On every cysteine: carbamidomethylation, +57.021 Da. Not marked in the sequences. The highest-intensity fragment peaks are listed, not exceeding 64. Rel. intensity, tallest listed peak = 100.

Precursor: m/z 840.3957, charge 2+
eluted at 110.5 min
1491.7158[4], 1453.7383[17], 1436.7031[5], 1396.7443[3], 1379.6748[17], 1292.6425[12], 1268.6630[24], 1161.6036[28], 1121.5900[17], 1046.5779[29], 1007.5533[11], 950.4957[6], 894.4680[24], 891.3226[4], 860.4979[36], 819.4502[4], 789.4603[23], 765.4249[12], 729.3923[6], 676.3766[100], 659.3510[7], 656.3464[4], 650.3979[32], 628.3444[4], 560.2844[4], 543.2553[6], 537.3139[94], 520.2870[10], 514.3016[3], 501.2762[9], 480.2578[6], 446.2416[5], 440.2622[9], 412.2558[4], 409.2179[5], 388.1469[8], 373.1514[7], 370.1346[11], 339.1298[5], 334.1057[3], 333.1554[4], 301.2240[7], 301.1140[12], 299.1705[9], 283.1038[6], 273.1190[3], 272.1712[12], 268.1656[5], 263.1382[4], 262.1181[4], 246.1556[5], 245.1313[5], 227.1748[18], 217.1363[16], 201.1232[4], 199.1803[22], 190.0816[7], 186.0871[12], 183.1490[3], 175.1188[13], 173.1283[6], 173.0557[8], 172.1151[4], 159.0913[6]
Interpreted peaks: [(676.3766, "y6"), (860.4979, "y8"), (1046.5779, "y9"), (1161.6036, "y10"), (789.4603, "y7"), (1379.6748, "y12"), (175.1188, "y1"), (1292.6425, "y11"), (186.0871, "int. GQ"), (301.1140, "b3"), (370.1346, "b4-H2O"), (173.0557, "b2"), (388.1469, "b4"), (373.1514, "int. DWA"), (659.3510, "y6-NH3"), (283.1038, "b3-H2O"), (480.2578, "y4"), (159.0913, "imm(W)"), (409.2179, "y3"), (268.1656, "int. PVA"), (246.1556, "y2"), (891.3226, "b8"), (273.1190, "a3"), (334.1057, "int. SMD")]
Match: DGQSMDWAIPVAYAR
Chance of being right: 0.99
Mass error: -0.3 ppm; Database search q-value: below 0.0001; Taxon: Ruegeria pomeroyi; Measured neutral mass: 1678.777 Da
Apparently also in the isolation window: ILGQFNLEDIPPAPR (2+), giving b2 227.1748, y2 272.1712, b4 412.2558, y4 440.2622, y5 537.3139, y6 650.3979, y7 765.4249, y8 894.4680, y9 1007.5533, y10 1121.5900, y11 1268.6630, y13 1453.7383

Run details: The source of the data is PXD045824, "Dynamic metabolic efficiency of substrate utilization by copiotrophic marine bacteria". Organisms in this study: Alteromonas macleodii and Ruegeria pomeroyi DSS-3. Sample conditions: strain: DSS-3; material: cells; medium: acetate. Digestion: trypsin. Instrument = Orbitrap Fusion.